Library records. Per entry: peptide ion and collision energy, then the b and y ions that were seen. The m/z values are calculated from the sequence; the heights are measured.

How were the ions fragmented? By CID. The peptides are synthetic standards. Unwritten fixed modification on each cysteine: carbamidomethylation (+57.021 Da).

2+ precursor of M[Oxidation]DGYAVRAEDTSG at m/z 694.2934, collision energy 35
263.070	14	b2
264.119	6	y3
320.091	9	b3
379.146	8	y4
405.184	1	b7^2+
417.701	2	y8^2+
440.703	1	b8^2+
483.154	16	b4
505.224	5	b9^2+
508.189	6	y5
534.751	11	y10^2+
554.192	15	b5
562.737	46	b10^2+
563.262	10	y11^2+
579.226	14	y6
613.261	100	b11^2+
653.260	38	b6
656.777	52	b12^2+
735.327	67	y7
809.361	19	b7
834.395	31	y8
880.398	11	b8
905.432	56	y9
1009.441	37	b9
1068.496	12	y10
1124.468	23	b10
1125.517	27	y11
1225.515	7	b11
1240.544	1	y12

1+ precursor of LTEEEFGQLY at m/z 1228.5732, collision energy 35
473.224	2	b4
602.267	4	b5
627.314	7	y5
749.335	10	b6
756.356	3	y6
806.357	5	b7
885.399	2	y7
934.415	44	b8
1014.441	2	y8
1047.499	100	b9

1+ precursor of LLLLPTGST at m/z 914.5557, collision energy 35
340.259	4	b3
453.344	2	b4
462.219	100	y5
550.396	4	b5
575.304	23	y6
651.444	5	b6
688.388	7	y7
708.465	10	b7
795.497	17	b8
801.472	2	y8

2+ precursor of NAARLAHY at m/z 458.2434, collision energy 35
182.081	13	y1
186.087	4	b2
207.116	2	b4^2+
257.124	1	b3
299.177	1	b6^2+
319.140	19	y2
330.185	1	y5^2+
365.703	7	y6^2+
367.706	100	b7^2+
390.177	4	y3
401.222	20	y7^2+
413.226	10	b4
503.261	3	y4
526.310	5	b5
597.347	42	b6
659.362	5	y5
730.399	13	y6
734.406	17	b7
801.437	4	y7

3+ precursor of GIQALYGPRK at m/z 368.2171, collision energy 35
171.113	10	b2
299.171	3	b3
402.740	18	y7^2+
466.769	100	y8^2+

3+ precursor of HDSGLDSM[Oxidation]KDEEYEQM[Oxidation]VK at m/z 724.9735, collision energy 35
253.093	32	b2
393.217	5	y3
510.231	16	b5
521.275	16	y4
551.727	21	b10^2+
616.248	16	b11^2+
625.258	74	b6
650.318	26	y5
657.798	16	y10^2+
680.770	26	b12^2+
712.290	11	b7
762.301	11	b13^2+
774.831	63	y12^2+
813.381	47	y6
826.823	11	b14^2+
832.345	11	y13^2+
859.325	21	b8
890.852	11	b15^2+
917.398	21	y15^2+
942.424	26	y7
960.914	100	y16^2+
964.370	11	b16^2+
987.420	21	b9
1013.904	16	b17^2+
1018.427	63	y17^2+
1071.466	21	y8
1186.493	26	y9

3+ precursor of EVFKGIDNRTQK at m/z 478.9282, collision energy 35
323.685	100	y5^2+
466.251	9	y8^2+
530.283	3	b9^2+
603.833	21	y10^2+
644.836	6	b11^2+
653.367	1	y11^2+
789.414	11	b7

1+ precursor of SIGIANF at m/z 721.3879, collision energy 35
258.145	8	b3
280.129	16	y2
351.166	32	y3
371.229	37	b4
442.266	74	b5
464.250	2	y4
521.272	100	y5
556.309	87	b6
634.356	3	y6

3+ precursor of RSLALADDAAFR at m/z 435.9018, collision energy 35
175.119	6	y1
232.634	4	y4^2+
271.176	10	b5^2+
290.148	11	y5^2+
306.695	48	b6^2+
322.187	49	y2
347.661	43	y6^2+
357.224	4	b3
364.208	29	b7^2+
383.180	38	y7^2+
393.224	100	y3
421.722	56	b8^2+
428.262	29	b4
439.722	2	y8^2+
457.241	79	b9^2+
464.262	46	y4
492.759	34	b10^2+
531.783	2	y10^2+
541.346	87	b5
566.293	12	b11^2+
579.289	37	y5
612.383	38	b6
694.315	44	y6
727.410	8	b7
765.353	9	y7
842.437	10	b8
913.474	2	b9

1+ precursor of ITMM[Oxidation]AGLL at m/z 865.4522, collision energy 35
493.215	4	b4
520.280	7	y5
564.252	8	b5
621.273	20	b6
651.320	10	y6
734.358	100	b7
752.368	3	y7

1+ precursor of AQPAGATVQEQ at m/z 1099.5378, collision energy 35
496.251	1	b6
597.299	2	b7
604.294	2	y5
696.367	14	b8
732.352	6	y7
824.426	11	b9
900.442	100	y9
953.469	28	b10

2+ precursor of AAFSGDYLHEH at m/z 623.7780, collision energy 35
285.119	3	y2
290.150	3	b3
377.182	4	b4
407.180	4	y6^2+
422.178	12	y3
434.203	2	b5
435.691	5	y7^2+
479.207	16	y8^2+
535.262	19	y4
546.243	1	b10^2+
549.230	17	b6
552.741	100	y9^2+
588.259	15	y10^2+
698.326	14	y5
712.294	2	b7
813.353	9	y6
825.378	4	b8
870.374	34	y7
957.406	35	y8
962.437	7	b9
1091.479	4	b10
1104.474	8	y9

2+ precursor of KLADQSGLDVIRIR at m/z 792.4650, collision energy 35
288.203	5	y2
313.223	2	b3
428.250	16	b4
444.304	3	y3
464.740	1	b9^2+
471.298	3	y8^2+
556.309	3	b5
557.388	4	y4
570.817	15	b11^2+
578.844	67	y10^2+
636.357	10	y11^2+
643.341	3	b6
648.867	5	b12^2+
656.457	56	y5
671.875	12	y12^2+
700.362	3	b7
705.409	4	b13^2+
728.418	100	y13^2+
771.484	17	y6
813.446	4	b8
884.568	2	y7
928.473	44	b9
941.589	6	y8
1027.542	3	b10
1028.621	5	y9
1140.626	5	b11
1156.680	15	y10
1271.707	1	y11
1296.727	3	b12
1409.811	10	b13